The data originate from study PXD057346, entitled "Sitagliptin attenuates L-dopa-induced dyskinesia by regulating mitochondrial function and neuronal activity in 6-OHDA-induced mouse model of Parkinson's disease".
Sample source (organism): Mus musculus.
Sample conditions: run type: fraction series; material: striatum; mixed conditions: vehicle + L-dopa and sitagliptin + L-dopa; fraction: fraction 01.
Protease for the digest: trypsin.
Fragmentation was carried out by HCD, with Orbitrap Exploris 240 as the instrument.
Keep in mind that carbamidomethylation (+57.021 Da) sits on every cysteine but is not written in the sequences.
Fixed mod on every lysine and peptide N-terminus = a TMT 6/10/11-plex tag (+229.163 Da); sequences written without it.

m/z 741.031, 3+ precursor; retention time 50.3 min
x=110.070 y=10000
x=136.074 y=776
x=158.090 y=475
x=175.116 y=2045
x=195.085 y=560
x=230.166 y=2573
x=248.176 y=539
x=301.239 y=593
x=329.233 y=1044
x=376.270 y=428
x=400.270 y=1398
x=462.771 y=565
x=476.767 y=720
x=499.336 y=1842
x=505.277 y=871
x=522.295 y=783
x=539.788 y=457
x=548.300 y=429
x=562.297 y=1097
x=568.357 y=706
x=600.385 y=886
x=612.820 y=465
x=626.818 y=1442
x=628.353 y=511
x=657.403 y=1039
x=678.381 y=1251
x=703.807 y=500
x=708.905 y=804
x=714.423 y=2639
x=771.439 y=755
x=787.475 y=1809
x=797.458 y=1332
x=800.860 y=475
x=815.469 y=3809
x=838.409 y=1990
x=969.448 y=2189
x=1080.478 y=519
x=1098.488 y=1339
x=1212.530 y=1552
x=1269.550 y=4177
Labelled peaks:
* 175.116 = y1
* 522.295 = y4
* 678.381 = y6
* 838.409 = y7
* 969.448 = y8
* 1098.488 = y9
* 1212.530 = y10
* 1269.550 = y11
* 703.807 = y12 2+
* 329.233 = b1
* 400.270 = b2
* 499.336 = b3
* 600.385 = b4
* 657.403 = b5
* 714.423 = b6
* 815.469 = b7
* 476.767 = b8 2+
* 505.277 = b9 2+
* 562.297 = b10 2+
* 626.818 = b11 2+
* 800.860 = b14 2+
* 158.090 = y1-NH3
* 1080.478 = y9-H2O
* 797.458 = b7-H2O
* 301.239 = a1
* 787.475 = a7
* 195.085 = internal HG
* 110.070 = immonium H
* 136.074 = immonium Y
* 230.166 = cleaved tag
Suggested sequence: VAVTGGTHGNEMCGVYLAR (99%)
Elemental formula: C91[13C]4H154N27[15N]O29S2 | Calculated monoisotopic mass: 2220.0982 Da | Matched intensity: 90% | Cleavages seen: 16 of 18 | Protein match: N-acyl-aromatic-L-amino acid amidohydrolase (carboxylate-forming) (Acy3, Q91XE4) | Residues: 14-32 | Taxon: Mus musculus | Neutral mass: 2220.071 Da | Order not fixed by the main ion series: Y16-A18